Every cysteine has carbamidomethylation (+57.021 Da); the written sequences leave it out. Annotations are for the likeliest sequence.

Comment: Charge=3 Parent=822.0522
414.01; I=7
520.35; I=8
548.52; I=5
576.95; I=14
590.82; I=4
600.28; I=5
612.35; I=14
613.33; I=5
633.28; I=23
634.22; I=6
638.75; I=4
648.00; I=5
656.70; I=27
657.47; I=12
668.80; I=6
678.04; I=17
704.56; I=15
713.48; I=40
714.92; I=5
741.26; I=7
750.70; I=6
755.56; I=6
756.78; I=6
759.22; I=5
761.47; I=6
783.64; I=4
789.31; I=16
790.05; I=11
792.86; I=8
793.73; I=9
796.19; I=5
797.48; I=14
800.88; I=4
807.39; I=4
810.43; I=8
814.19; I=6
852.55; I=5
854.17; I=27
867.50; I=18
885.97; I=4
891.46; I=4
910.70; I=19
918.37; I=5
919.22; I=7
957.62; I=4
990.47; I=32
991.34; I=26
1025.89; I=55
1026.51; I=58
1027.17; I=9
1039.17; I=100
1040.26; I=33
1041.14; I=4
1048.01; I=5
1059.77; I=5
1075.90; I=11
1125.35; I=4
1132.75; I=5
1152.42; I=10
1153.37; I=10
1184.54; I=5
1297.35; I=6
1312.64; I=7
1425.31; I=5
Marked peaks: y5 = 633.28 | y6 +T[+79.9663] = 814.19 | y8 +PQ = 1039.17 | y8++ = 520.35 | y9 +L = 1152.42 | y9++ = 576.95 | y11++ +AL = 668.80 | y14++ +AEG = 797.48 | b15++ = 600.28 | b16 +L = 1312.64 | b16++ = 656.70 | b17++ +L = 713.48 | y6-H2O = 796.19 | y23-H3PO4++ = 1075.90 | b17-H2O++ = 704.56 | b20-H3PO4++ = 867.50 | b23-H3PO4++ = 1048.01 | y5 M+1 = 634.22 | y8 M+1 = 1040.26
Rank 1: KSSAAAAAAAAAEGALLPQT[+79.9663]PPS[+79.9663]PR
Probability correct: 0.90
Matched intensity: 42%
Cleavages seen: 7 of 24
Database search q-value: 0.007
Protein match: Ras-specific guanine nucleotide-releasing factor RalGPS2 (Ralgps2, Q9ERD6)
Species: Mus musculus
Order not fixed by the main ion series: K1-A11, A12-G14, P18-Q19, P21-R25

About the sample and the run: The origin of the sample is Mus musculus. Protease for the digest: trypsin. Measured on LTQ Orbitrap (CID). MS2 resolution: low (0.5 m/z tolerance).